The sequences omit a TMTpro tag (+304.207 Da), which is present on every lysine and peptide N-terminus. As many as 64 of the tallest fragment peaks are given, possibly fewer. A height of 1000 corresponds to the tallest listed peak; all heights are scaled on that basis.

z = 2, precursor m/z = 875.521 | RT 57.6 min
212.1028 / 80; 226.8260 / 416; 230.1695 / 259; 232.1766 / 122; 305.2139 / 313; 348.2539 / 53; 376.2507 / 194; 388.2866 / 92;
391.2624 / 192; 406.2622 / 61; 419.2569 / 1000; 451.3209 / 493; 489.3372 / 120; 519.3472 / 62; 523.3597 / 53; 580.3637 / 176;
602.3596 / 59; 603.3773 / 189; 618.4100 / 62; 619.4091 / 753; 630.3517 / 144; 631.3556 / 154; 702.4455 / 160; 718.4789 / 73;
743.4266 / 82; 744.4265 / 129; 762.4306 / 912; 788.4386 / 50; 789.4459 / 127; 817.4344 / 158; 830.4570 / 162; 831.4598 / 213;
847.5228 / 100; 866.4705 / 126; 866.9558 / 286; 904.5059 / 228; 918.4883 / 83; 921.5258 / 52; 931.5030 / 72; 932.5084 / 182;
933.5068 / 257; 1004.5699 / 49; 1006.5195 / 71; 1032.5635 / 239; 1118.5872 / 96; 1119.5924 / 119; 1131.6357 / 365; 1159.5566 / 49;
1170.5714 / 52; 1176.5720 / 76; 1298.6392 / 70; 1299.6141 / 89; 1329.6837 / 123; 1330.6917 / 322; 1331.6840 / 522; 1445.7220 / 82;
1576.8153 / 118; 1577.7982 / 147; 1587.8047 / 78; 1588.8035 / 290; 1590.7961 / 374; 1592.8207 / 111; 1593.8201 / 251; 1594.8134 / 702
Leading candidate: AINVSDQVPAK
Confidence in the match: very high, 99%
Runners-up: none
Modified residues: only the fixed ones | Elemental formula: C65[13C]14H134N16[15N]4O23 | Calculated mass: 1749.0282 Da | Precursor neutral mass: 1749.027 Da
Assignments: 305.2139 cleaved tag, 348.2539 a1+, 376.2507 b1+, 451.3209 y1+, 489.3372 b2+, 603.3773 b3+, 619.4091 y3+, 631.3556 y9++, 702.4455 b4+, 718.4789 y4+, 904.5059 b6+, 1004.5699 a7+, 1032.5635 b7+, 1131.6357 b8+

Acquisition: The peptides result from digestion with trypsin. These spectra were measured on Orbitrap Fusion Lumos.